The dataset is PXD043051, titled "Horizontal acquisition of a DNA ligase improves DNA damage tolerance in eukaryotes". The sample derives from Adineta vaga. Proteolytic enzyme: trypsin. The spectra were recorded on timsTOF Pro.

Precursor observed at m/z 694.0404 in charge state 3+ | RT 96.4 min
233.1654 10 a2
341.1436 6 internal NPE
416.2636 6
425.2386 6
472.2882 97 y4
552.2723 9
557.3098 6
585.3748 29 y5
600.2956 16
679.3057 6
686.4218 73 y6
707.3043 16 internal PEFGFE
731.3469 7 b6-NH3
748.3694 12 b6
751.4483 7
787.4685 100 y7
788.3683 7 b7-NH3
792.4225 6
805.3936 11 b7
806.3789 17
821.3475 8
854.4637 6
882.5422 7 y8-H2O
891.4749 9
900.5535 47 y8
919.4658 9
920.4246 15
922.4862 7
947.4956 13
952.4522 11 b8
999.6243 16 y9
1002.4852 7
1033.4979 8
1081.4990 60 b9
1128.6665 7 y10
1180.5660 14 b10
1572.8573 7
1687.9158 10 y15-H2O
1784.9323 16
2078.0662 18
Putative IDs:
1. LFNPEFGFEVLTTLPVTR 0.99
Modifications: none | Monoisotopic mass: 2079.1041 Da | Mass error: -2.3 ppm | Intensity explained: 73% | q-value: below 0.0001 | Stretches of unproven order: L1-F6, P15-R18